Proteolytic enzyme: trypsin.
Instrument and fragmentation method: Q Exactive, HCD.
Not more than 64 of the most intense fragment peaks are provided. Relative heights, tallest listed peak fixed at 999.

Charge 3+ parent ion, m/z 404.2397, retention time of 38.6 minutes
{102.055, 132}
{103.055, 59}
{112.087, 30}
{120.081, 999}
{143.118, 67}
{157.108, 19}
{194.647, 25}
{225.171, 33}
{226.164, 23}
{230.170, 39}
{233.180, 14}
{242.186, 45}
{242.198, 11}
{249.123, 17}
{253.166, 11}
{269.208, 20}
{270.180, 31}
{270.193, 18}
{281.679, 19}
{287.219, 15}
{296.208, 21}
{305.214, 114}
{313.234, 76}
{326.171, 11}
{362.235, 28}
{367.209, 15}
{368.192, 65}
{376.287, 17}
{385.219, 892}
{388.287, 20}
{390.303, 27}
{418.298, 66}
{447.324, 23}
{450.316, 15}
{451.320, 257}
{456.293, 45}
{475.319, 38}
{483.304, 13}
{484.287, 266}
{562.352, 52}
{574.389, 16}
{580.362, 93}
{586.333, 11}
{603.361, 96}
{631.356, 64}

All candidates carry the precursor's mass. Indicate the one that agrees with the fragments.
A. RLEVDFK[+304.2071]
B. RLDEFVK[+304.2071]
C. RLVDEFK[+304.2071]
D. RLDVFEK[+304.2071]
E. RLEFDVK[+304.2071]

Answer: D, RLDVFEK[+304.2071].

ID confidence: 90%
Assigned peaks: 451.320 is y1, 226.164 is y1^2, 580.362 is y2, 270.193 is b2, 385.219 is b3, 484.287 is b4, 631.356 is b5, 562.352 is y2-H2O, 281.679 is y2-H2O^2, 253.166 is b2-NH3, 367.209 is b3-H2O, 368.192 is b3-NH3, 242.198 is a2, 456.293 is a4, 603.361 is a5, 102.055 is imm(E), 112.087 is imm(R-NH3), 120.081 is imm(F), 305.214 is intact tag